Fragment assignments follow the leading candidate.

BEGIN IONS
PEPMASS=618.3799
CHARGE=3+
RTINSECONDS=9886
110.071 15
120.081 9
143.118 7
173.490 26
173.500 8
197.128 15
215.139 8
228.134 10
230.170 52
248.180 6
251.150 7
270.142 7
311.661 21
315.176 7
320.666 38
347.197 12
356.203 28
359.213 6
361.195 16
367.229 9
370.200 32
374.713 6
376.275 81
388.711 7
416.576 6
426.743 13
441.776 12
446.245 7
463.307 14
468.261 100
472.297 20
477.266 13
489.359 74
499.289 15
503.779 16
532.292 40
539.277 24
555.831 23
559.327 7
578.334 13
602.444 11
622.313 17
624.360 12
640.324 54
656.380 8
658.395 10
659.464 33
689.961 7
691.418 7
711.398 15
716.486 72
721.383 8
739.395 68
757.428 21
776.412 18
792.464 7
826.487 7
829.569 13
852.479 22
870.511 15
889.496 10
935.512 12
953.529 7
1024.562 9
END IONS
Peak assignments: y1 at 376.275, y2 at 489.359, y3 at 602.444, y4 at 659.464, y5 at 716.486, y6 at 829.569, b1 at 367.229, b3 at 539.277, b3 2+ at 270.142, b4 at 640.324, b4 2+ at 320.666, b5 at 739.395, b5 2+ at 370.200, b6 at 852.479, b6 2+ at 426.743, b7 at 953.529, b7 2+ at 477.266, b8 at 1024.562, b4-H2O at 622.313, b4-H2O 2+ at 311.661, b5-H2O at 721.383, b5-H2O 2+ at 361.195, b7-H2O at 935.512, b7-H2O 2+ at 468.261, b8-H2O 2+ at 503.779, a5 at 711.398, internal-LT-H2O at 197.128, internal-LT at 215.139, internal-LGG at 228.134, H immonium at 110.071, cleaved tag at 230.170
Best match: [+229.1629]-HGN[+0.9840]TVLTALGGILK[+229.1629], probability 95%
Modified residues: a TMT 6/10/11-plex tag on the N-terminus, deamidation on N3 and a TMT 6/10/11-plex tag on K14 | Calculated monoisotopic mass: 1852.1188 Da | Cleavages seen: 12 of 13 | Order not shown by the fragments: G2-N3

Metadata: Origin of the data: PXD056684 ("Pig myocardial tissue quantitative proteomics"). Species: Sus scrofa domesticus. Experimental condition: strain: Large White; material: myocardial tissue. Digest: trypsin. Instrument used: Orbitrap Fusion. Fragmentation used: HCD.